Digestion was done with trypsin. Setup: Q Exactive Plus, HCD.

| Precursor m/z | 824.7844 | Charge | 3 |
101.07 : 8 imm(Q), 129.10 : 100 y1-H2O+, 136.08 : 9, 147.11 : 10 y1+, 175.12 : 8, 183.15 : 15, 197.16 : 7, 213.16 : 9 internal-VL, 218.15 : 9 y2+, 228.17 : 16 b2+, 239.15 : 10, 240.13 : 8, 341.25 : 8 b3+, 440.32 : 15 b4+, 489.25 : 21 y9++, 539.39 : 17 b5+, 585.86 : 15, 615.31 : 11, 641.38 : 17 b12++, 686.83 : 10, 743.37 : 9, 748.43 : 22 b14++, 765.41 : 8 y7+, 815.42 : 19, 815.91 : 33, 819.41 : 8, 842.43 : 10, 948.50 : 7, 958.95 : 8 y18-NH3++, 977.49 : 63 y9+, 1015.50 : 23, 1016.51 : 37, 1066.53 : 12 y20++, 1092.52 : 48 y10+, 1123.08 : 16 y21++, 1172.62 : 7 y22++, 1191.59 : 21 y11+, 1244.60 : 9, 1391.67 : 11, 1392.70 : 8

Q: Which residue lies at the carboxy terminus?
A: Lysine [K].

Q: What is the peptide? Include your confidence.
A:
1. KVLVVKPTSSNQVDPDFEASLAK | very high, 99%

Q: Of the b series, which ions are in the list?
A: b2, b3, b4, b5, b12 and b14.